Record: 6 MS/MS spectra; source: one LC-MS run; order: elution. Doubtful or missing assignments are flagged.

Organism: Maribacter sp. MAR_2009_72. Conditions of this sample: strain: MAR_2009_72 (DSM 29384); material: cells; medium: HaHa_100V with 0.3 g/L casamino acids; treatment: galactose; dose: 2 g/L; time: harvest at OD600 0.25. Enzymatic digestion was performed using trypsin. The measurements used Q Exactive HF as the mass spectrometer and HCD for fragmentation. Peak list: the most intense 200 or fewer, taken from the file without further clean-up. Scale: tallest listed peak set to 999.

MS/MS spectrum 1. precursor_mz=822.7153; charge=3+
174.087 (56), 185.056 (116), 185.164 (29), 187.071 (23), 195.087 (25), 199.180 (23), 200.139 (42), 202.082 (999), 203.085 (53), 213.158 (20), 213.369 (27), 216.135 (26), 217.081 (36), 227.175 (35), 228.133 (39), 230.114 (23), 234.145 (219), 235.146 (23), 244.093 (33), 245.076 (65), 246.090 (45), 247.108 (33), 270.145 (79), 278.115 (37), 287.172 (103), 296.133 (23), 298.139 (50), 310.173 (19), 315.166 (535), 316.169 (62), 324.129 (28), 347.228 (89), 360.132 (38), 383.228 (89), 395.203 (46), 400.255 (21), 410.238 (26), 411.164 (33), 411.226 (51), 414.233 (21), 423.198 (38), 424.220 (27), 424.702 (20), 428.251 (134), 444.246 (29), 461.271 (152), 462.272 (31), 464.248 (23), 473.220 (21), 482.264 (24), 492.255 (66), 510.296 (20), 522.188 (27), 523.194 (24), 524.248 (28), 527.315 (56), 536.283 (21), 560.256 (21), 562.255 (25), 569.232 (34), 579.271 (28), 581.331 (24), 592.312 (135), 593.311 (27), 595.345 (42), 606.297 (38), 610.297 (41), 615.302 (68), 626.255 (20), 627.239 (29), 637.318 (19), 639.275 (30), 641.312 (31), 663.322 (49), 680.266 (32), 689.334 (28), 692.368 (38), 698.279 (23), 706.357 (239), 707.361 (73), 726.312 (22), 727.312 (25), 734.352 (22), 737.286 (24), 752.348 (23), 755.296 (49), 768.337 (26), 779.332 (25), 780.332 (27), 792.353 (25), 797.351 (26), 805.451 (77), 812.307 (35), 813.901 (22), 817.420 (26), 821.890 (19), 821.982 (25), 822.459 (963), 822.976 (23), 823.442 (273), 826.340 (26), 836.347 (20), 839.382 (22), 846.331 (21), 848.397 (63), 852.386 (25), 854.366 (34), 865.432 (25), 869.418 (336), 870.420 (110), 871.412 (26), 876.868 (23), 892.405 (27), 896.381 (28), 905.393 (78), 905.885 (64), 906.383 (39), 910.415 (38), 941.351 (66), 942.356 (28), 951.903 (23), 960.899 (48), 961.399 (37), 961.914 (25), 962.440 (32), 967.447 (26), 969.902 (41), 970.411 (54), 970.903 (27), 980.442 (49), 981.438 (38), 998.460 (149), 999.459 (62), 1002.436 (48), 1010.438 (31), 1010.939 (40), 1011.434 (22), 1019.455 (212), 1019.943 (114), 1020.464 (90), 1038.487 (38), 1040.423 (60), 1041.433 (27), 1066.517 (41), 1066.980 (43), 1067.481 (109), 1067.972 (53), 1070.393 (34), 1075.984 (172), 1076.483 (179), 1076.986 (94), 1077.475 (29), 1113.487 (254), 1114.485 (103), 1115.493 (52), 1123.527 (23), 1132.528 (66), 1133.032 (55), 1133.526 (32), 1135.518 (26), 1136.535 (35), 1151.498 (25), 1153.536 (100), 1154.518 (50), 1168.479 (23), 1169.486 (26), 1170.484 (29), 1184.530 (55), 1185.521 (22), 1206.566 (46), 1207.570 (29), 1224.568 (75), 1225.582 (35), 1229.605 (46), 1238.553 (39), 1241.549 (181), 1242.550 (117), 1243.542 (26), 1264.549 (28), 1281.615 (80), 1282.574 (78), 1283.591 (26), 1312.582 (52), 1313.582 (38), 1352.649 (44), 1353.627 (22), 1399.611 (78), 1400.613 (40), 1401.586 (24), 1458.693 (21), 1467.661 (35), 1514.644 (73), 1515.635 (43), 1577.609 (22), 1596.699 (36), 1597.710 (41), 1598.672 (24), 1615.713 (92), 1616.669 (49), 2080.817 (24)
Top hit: SNILVEGHTDSAGADEYNMNLSK picked at isotope +1 [99%]
Peak assignments: 174.087 -> a2, 185.056 -> b2-NH3, 185.164 -> LV-CO internal, 187.071 -> EG internal, 195.087 -> GH internal, 199.180 -> IL-CO internal, 200.139 -> NI-CO internal, 202.082 -> b2, 203.085 -> b2 13C, 213.158 -> LV internal, 216.135 -> y2-H2O, 217.081 -> TD internal, 227.175 -> IL internal, 228.133 -> NI internal, 234.145 -> y2, 235.146 -> y2 13C, 244.093 -> GAD internal, 245.076 -> DE internal, 246.090 -> NM internal, 278.115 -> YN internal, 287.172 -> a3, 296.133 -> GHT internal, 298.139 -> b3-NH3, 315.166 -> b3, 316.169 -> b3 13C, 324.129 -> EGH internal, 347.228 -> y3, 360.132 -> NMN internal, 400.255 -> a4, 410.238 -> b4-H2O, 411.164 -> GHTD internal, 411.226 -> b4-NH3, 423.198 -> VEGH internal, 428.251 -> b4, 444.246 -> y4-NH3, 461.271 -> y4, 462.272 -> y4 13C, 473.220 -> NMNL internal, 510.296 -> b5-NH3, 523.194 -> YNMN internal, 527.315 -> b5, 592.312 -> y5, 593.311 -> y5 13C, 641.312 -> b13^2, 689.334 -> y6-NH3, 706.357 -> y6, 707.361 -> y6 13C, 852.386 -> y7-NH3, 869.418 -> y7, 870.420 -> y7 13C, 876.868 -> y16^2, 896.381 -> y17-H2O^2, 905.393 -> y17^2, 960.899 -> y18-H2O^2, 961.399 -> y18-H2O^2 13C, 969.902 -> y18^2, 970.411 -> y18^2 13C, 980.442 -> y8-H2O, 981.438 -> y8-H2O 13C, 998.460 -> y8, 999.459 -> y8 13C, 1010.438 -> y19-H2O^2, 1010.939 -> y19-H2O^2 13C, 1011.434 -> y19-H2O^2 13C2, 1019.455 -> y19^2, 1066.517 -> b10, 1066.980 -> y20-H2O^2, 1067.481 -> y20-NH3^2, 1075.984 -> y20^2, 1076.483 -> y20^2 13C, 1076.986 -> y20^2 13C2, 1113.487 -> y9, 1114.485 -> y9 13C, 1115.493 -> y9 13C2, 1123.527 -> y21-H2O^2, 1132.528 -> y21^2, 1133.032 -> y21^2 13C, 1133.526 -> y21^2 13C2, 1135.518 -> b11-H2O, 1136.535 -> b11-NH3, 1151.498 -> b22-NH3^2, 1153.536 -> b11, 1184.530 -> y10, 1206.566 -> b12-H2O, 1207.570 -> b12-H2O 13C, 1224.568 -> b12, 1225.582 -> b12 13C, 1241.549 -> y11, 1242.550 -> y11 13C, 1281.615 -> b13, 1312.582 -> y12, 1313.582 -> y12 13C, 1352.649 -> b14, 1399.611 -> y13, 1400.613 -> y13 13C, 1467.661 -> b15, 1514.644 -> y14, 1515.635 -> y14 13C, 1596.699 -> b16, 1597.710 -> b16 13C, 1598.672 -> y15-NH3, 1615.713 -> y15

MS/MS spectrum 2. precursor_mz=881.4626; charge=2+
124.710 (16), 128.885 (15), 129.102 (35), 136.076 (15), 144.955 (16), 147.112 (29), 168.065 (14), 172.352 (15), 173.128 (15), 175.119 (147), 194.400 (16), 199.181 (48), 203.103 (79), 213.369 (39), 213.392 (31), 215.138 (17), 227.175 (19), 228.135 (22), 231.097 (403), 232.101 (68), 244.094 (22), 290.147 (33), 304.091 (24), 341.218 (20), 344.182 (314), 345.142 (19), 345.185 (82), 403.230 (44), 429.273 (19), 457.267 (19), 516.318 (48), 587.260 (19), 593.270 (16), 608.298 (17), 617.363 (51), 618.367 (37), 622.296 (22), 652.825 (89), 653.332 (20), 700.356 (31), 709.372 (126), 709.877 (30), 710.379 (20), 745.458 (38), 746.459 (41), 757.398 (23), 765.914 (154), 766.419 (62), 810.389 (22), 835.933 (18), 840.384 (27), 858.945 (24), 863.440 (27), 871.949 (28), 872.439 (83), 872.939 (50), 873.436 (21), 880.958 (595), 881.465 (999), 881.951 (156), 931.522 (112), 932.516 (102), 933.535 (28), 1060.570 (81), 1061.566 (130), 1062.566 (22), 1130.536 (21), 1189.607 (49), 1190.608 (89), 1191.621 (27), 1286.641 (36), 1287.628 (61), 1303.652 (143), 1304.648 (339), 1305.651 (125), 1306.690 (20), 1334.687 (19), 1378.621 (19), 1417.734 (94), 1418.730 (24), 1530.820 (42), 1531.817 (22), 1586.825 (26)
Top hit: TELIN(+0.98)EEGEKTLLDR picked at isotope +1 [80%] or TELINEEGEKTLLDR picked at isotope +2 [10%]
Peak assignments (first sequence): 175.119 -> y1, 199.181 -> LI-CO internal, 203.103 -> a2, 215.138 -> TL internal, 227.175 -> LI internal, 231.097 -> b2, 232.101 -> b2 13C, 290.147 -> y2, 344.182 -> b3, 345.185 -> b3 13C, 403.230 -> y3, 429.273 -> a4, 457.267 -> b4, 516.318 -> y4, 617.363 -> y5, 618.367 -> y5 13C, 652.825 -> y11^2, 653.332 -> y11^2 13C, 700.356 -> y12-H2O^2, 709.372 -> y12^2, 709.877 -> y12^2 13C, 710.379 -> y12^2 13C2, 745.458 -> y6, 746.459 -> y6 13C, 757.398 -> y13-NH3^2, 765.914 -> y13^2, 766.419 -> y13^2 13C, 871.949 -> precursor-H2O^2, 872.439 -> precursor-NH3^2, 872.939 -> precursor-NH3^2 13C, 873.436 -> precursor-NH3^2 13C2, 880.958 -> precursor^2, 881.465 -> precursor^2 13C, 931.522 -> y8, 1060.570 -> y9, 1061.566 -> y9 13C, 1062.566 -> y9 13C2, 1189.607 -> y10, 1190.608 -> y10 13C, 1191.621 -> y10 13C2, 1286.641 -> y11-H2O, 1287.628 -> y11-NH3, 1304.648 -> y11, 1305.651 -> y11 13C, 1417.734 -> y12, 1418.730 -> y12 13C, 1530.820 -> y13, 1531.817 -> y13 13C

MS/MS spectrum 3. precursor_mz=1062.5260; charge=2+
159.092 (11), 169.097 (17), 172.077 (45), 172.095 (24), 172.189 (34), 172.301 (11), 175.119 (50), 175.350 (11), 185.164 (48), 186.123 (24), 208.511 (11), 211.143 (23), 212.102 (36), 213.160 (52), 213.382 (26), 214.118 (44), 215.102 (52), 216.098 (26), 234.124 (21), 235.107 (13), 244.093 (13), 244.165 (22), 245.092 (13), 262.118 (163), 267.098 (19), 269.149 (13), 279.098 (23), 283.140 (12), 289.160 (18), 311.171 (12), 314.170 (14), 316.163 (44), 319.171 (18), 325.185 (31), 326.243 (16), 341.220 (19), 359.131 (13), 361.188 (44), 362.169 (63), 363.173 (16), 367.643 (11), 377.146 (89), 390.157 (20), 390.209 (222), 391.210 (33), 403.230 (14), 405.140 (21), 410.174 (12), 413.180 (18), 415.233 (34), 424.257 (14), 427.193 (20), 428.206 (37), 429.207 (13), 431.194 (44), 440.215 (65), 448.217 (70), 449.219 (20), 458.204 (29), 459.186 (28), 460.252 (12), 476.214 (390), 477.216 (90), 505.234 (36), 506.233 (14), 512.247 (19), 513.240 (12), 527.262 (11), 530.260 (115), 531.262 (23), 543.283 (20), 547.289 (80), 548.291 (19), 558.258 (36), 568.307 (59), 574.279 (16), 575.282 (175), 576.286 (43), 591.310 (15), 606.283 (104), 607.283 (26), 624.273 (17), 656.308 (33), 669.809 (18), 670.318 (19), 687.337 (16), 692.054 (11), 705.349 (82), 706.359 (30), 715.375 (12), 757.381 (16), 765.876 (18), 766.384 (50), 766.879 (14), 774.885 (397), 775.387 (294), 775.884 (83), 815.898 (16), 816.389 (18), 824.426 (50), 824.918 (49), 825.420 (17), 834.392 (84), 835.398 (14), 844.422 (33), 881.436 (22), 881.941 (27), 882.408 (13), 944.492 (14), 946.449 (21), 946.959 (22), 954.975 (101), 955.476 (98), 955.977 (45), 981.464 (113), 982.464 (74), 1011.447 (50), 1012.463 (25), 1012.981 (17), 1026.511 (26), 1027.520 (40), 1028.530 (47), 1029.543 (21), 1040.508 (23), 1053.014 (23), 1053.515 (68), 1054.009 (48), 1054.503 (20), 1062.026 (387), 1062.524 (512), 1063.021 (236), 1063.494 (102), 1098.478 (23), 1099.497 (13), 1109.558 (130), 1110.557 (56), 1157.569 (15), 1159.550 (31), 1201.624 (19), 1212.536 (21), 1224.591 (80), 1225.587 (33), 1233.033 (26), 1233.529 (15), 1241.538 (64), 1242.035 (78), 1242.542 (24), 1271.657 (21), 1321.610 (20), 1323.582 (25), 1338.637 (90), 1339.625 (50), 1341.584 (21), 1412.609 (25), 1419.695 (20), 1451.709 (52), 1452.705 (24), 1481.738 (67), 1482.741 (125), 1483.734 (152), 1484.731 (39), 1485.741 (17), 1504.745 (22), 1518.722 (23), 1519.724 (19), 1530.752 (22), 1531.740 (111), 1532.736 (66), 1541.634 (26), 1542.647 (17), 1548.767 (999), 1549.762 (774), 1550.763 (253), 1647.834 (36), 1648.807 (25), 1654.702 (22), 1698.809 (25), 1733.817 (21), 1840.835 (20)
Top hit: VDFNVPLNDKFEVTDTNR picked at isotope +1 [99%]
Peak assignments: 175.119 -> y1, 186.123 -> NV-CO internal, 211.143 -> PL internal, 214.118 -> NV internal, 215.102 -> b2, 216.098 -> TN internal, 234.124 -> FN-CO internal, 262.118 -> FN internal, 289.160 -> y2, 311.171 -> NVP internal, 325.185 -> PLN internal, 361.188 -> FNV internal, 362.169 -> b3, 363.173 -> b3 13C, 377.146 -> DFN internal, 390.209 -> y3, 391.210 -> y3 13C, 424.257 -> NVPL internal, 440.215 -> PLND internal, 448.217 -> a4, 449.219 -> a4 13C, 458.204 -> b4-H2O, 459.186 -> b4-NH3, 476.214 -> b4, 477.216 -> b4 13C, 505.234 -> y4, 506.233 -> y4 13C, 547.289 -> a5, 548.291 -> a5 13C, 558.258 -> b5-NH3, 568.307 -> PLNDK internal, 575.282 -> b5, 576.286 -> b5 13C, 606.283 -> y5, 607.283 -> y5 13C, 669.809 -> y11^2, 687.337 -> y6-H2O, 705.349 -> y6, 715.375 -> PLNDKF internal, 765.876 -> y13-H2O^2, 766.384 -> y13-H2O^2 13C, 766.879 -> y13-H2O^2 13C2, 774.885 -> y13^2, 775.387 -> y13^2 13C, 775.884 -> y13^2 13C2, 815.898 -> y14-NH3^2, 816.389 -> y7-H2O, 824.426 -> y14^2, 834.392 -> y7, 835.398 -> y7 13C, 881.436 -> y15^2, 881.941 -> y15^2 13C, 946.449 -> y16-NH3^2, 946.959 -> y16-NH3^2 13C, 954.975 -> y16^2, 955.476 -> y16^2 13C, 955.977 -> y16^2 13C2, 981.464 -> y8, 982.464 -> y8 13C, 1053.014 -> precursor-H2O^2, 1053.515 -> precursor-NH3^2, 1054.009 -> precursor-NH3^2 13C, 1054.503 -> precursor-NH3^2 13C2, 1062.026 -> precursor^2, 1062.524 -> precursor^2 13C, 1063.021 -> precursor^2 13C2, 1109.558 -> y9, 1110.557 -> y9 13C, 1224.591 -> y10, 1225.587 -> y10 13C, 1321.610 -> y11-NH3, 1338.637 -> y11, 1451.709 -> y12, 1452.705 -> y12 13C, 1530.752 -> y13-H2O, 1531.740 -> y13-NH3, 1532.736 -> y13-NH3 13C, 1548.767 -> y13, 1549.762 -> y13 13C, 1550.763 -> y13 13C2, 1647.834 -> y14, 1733.817 -> b15

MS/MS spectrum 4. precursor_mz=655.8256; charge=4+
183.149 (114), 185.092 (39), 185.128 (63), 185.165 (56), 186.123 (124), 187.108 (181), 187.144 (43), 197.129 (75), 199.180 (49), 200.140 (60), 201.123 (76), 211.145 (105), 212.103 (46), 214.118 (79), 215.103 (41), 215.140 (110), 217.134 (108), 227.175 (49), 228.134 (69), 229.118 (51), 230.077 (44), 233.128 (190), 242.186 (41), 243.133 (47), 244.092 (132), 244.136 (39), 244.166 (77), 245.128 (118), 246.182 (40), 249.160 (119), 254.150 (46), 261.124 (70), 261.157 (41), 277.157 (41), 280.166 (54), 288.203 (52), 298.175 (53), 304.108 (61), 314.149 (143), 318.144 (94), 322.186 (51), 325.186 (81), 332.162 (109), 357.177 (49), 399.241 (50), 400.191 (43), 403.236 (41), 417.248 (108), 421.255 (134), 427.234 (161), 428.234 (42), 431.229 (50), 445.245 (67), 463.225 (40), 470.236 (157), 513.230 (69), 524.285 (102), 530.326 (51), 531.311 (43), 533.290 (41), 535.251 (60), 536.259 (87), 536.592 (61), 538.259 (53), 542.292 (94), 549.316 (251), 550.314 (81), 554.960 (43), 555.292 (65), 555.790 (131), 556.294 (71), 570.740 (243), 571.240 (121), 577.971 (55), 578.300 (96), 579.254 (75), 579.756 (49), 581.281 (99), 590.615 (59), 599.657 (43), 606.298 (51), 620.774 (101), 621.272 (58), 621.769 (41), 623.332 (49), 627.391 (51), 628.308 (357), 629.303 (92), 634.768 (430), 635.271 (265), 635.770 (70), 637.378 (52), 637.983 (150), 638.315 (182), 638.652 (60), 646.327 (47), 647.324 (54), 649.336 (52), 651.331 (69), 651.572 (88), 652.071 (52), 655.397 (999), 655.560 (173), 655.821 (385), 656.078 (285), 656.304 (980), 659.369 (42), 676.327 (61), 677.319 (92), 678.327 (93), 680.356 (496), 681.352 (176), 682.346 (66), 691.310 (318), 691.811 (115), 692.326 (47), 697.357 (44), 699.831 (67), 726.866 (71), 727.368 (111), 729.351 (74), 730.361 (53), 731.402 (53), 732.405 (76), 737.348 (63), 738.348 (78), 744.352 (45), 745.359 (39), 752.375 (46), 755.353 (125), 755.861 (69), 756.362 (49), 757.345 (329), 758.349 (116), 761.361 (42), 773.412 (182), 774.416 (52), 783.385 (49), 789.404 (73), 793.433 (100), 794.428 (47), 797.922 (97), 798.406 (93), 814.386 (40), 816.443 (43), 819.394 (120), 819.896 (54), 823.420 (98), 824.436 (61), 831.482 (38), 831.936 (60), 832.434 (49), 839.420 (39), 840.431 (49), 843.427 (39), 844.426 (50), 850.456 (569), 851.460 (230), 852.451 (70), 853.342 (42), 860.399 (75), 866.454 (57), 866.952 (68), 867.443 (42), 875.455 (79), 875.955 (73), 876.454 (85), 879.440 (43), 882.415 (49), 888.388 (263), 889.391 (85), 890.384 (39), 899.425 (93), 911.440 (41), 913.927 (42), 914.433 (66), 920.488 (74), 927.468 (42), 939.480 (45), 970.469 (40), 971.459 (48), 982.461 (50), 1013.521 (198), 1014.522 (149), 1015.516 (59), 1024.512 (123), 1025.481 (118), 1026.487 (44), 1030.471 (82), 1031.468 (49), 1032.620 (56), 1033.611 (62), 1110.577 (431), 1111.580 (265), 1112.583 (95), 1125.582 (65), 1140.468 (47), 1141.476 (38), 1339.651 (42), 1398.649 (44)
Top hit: RNEIDEMHDQLKPYGIMQFVR picked at isotope +1 [99%]
Peak assignments: 201.123 -> ID-CO internal, 215.140 -> EI-CO internal, 229.118 -> ID internal, 233.128 -> PY-CO internal, 242.186 -> LK internal, 243.133 -> EI internal, 244.092 -> NE internal, 261.124 -> PY internal, 318.144 -> PYG internal, 332.162 -> y5-NH3^2, 357.177 -> NEI internal, 400.191 -> b3, 421.255 -> y3, 431.229 -> PYGI internal, 513.230 -> b8^2, 536.259 -> b13^3, 536.592 -> b13^3 13C, 549.316 -> y4, 550.314 -> y4 13C, 555.790 -> y9^2, 556.294 -> y9^2 13C, 570.740 -> b9^2, 571.240 -> b9^2 13C, 577.971 -> y14^3, 578.300 -> y14^3 13C, 590.615 -> b14^3, 628.308 -> b5, 634.768 -> b10^2, 635.271 -> b10^2 13C, 635.770 -> b10^2 13C2, 647.324 -> b16^3, 680.356 -> y5, 691.310 -> b11^2, 691.811 -> b11^2 13C, 729.351 -> a6, 755.353 -> b12^2, 755.861 -> b12^2 13C, 756.362 -> b12^2 13C2, 757.345 -> b6, 758.349 -> b6 13C, 789.404 -> y13-NH3^2, 793.433 -> y6, 797.922 -> y13^2, 850.456 -> y7, 851.460 -> y7 13C, 866.454 -> y14^2, 866.952 -> y14^2 13C, 888.388 -> b7, 889.391 -> b7 13C, 913.927 -> b15^2, 914.433 -> b15^2 13C, 970.469 -> b16^2, 1013.521 -> y8, 1014.522 -> y8 13C, 1110.577 -> y9, 1111.580 -> y9 13C, 1112.583 -> y9 13C2, 1140.468 -> b9, 1141.476 -> b9 13C

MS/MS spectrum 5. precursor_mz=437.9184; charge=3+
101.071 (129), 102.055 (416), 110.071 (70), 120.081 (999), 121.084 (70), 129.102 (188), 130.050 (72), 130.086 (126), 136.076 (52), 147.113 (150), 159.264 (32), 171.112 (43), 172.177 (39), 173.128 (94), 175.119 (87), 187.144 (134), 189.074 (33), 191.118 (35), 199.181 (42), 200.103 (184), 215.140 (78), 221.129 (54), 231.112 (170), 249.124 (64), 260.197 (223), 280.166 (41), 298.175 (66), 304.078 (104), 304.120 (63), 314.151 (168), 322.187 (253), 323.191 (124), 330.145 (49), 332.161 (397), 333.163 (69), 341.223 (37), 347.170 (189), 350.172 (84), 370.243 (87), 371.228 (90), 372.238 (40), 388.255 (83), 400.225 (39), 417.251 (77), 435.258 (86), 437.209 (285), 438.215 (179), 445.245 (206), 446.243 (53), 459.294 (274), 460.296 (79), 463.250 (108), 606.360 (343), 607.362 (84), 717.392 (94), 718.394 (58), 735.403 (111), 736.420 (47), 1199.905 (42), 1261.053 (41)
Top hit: FTTLLEFAQLK picked at isotope +1 [99%]
Peak assignments: 101.071 -> immonium Q, 102.055 -> immonium E, 120.081 -> immonium F, 121.084 -> immonium F 13C, 129.102 -> y1-H2O, 130.086 -> y1-NH3, 147.113 -> y1, 187.144 -> TL-CO internal, 200.103 -> AQ internal, 215.140 -> TL internal, 221.129 -> a2, 231.112 -> b2-H2O, 249.124 -> b2, 260.197 -> y2, 332.161 -> b3-H2O, 333.163 -> b3-H2O 13C, 347.170 -> FAQ internal, 350.172 -> b3, 370.243 -> y3-H2O, 371.228 -> y3-NH3, 388.255 -> y3, 435.258 -> a4, 445.245 -> b4-H2O, 459.294 -> y4, 460.296 -> y4 13C, 463.250 -> b4, 606.360 -> y5, 607.362 -> y5 13C, 717.392 -> y6-H2O, 718.394 -> y6-H2O 13C, 735.403 -> y6

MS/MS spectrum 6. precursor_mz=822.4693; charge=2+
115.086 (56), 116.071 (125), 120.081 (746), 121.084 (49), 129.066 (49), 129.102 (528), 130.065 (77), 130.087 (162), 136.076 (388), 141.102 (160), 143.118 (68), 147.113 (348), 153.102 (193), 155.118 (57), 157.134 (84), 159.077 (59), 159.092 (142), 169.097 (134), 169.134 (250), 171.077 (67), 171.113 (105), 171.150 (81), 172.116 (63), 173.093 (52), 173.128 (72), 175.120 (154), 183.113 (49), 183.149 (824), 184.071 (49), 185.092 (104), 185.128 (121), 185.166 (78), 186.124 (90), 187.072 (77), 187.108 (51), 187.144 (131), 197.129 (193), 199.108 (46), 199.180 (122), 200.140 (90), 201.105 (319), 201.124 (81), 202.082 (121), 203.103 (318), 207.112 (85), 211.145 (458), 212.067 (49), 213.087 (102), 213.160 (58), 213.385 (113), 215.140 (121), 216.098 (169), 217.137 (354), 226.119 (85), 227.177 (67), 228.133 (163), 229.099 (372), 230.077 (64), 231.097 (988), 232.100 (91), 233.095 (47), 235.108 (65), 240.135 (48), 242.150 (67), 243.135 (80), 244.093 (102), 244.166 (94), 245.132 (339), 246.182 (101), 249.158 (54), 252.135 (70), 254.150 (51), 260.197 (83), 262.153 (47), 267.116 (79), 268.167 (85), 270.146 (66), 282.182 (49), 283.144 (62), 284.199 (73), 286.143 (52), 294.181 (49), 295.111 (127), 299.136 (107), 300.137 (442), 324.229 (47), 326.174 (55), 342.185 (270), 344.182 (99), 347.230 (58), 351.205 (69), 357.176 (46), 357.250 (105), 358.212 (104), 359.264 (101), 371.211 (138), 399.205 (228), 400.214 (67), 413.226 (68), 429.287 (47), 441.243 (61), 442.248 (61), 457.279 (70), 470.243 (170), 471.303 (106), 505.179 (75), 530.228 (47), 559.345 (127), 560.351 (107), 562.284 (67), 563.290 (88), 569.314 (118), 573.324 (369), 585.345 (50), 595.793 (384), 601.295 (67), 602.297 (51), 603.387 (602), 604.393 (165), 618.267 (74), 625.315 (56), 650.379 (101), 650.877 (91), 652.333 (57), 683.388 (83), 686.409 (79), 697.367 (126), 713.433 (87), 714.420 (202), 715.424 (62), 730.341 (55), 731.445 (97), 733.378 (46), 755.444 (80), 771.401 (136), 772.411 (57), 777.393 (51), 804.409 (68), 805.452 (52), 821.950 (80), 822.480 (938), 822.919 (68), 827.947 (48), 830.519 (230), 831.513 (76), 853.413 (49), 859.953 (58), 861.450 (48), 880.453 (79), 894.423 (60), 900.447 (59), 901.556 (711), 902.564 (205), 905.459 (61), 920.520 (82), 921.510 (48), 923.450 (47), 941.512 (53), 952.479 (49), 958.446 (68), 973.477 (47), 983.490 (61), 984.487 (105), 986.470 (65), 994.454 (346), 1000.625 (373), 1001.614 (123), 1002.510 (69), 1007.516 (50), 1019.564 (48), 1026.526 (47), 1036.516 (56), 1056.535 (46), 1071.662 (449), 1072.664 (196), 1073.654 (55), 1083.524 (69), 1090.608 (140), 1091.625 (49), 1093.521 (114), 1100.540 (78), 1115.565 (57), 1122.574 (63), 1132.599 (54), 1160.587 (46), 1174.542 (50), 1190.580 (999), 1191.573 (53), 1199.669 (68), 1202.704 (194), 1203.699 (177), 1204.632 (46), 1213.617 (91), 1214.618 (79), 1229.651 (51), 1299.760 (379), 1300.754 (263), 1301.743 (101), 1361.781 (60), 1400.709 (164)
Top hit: TELPMAVAVQPFLVK picked at isotope +1 [99%]
Peak assignments: 120.081 -> immonium F, 121.084 -> immonium F 13C, 129.102 -> y1-H2O, 130.087 -> y1-NH3, 147.113 -> y1, 203.103 -> a2, 213.087 -> b2-H2O, 231.097 -> b2, 232.100 -> b2 13C, 242.150 -> AVA internal, 246.182 -> y2, 300.137 -> PMA internal, 326.174 -> b3-H2O, 342.185 -> LPM internal, 344.182 -> b3, 358.212 -> PFL internal, 359.264 -> y3, 399.205 -> PMAV internal, 413.226 -> LPMA internal, 441.243 -> b4, 457.279 -> PFLV internal, 470.243 -> PMAVA internal, 569.314 -> PMAVAV internal, 603.387 -> y5, 604.393 -> y5 13C, 650.379 -> y12^2, 650.877 -> y12^2 13C, 714.420 -> y6-NH3, 715.424 -> y6-NH3 13C, 731.445 -> y6, 830.519 -> y7, 901.556 -> y8, 902.564 -> y8 13C, 1000.625 -> y9, 1071.662 -> y10, 1072.664 -> y10 13C, 1202.704 -> y11, 1203.699 -> y11 13C, 1299.760 -> y12, 1300.754 -> y12 13C